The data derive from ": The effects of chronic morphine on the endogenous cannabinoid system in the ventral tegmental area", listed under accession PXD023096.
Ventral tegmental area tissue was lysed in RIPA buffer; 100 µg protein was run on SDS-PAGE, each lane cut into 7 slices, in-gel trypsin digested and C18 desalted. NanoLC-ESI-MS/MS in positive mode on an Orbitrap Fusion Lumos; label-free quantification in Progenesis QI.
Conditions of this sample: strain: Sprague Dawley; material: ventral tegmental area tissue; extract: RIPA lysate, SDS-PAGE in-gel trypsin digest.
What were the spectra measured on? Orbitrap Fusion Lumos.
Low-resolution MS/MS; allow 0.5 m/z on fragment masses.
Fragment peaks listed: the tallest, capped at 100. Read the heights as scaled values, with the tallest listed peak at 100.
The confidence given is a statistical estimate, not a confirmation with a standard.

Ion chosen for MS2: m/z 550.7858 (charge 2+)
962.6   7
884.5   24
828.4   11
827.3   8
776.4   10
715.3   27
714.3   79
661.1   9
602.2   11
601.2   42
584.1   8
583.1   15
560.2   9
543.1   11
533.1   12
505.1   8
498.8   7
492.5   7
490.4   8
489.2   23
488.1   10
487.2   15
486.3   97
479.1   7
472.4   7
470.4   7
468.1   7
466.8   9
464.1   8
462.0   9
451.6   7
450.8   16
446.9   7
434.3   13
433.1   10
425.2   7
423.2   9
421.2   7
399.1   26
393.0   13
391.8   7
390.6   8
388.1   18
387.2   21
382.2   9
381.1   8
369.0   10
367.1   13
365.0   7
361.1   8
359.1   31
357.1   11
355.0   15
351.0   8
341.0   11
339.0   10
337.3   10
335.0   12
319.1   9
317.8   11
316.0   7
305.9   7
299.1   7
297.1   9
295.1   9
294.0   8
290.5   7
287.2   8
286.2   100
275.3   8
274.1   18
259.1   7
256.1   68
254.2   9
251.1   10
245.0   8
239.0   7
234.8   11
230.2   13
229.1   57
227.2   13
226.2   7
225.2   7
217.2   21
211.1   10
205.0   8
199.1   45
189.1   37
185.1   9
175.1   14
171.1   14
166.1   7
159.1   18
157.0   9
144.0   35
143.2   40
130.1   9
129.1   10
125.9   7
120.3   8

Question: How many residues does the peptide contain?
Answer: Its length is 9 residues.

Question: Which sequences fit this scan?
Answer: ERTLDEAPK[Acetyl]
Probability correct: 0.95

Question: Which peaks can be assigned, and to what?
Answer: 189.1 (y1+), 357.1 (y3+), 486.3 (y4+), 601.2 (y5+), 714.3 (y6+), 387.2 (b3+), 171.1 (y1-H2O+), 468.1 (y4-H2O+), 359.1 (a3+), 286.2 (y2+ or b2+), 487.2 (y4+ M+1), 602.2 (y5+ M+1), 715.3 (y6+ M+1)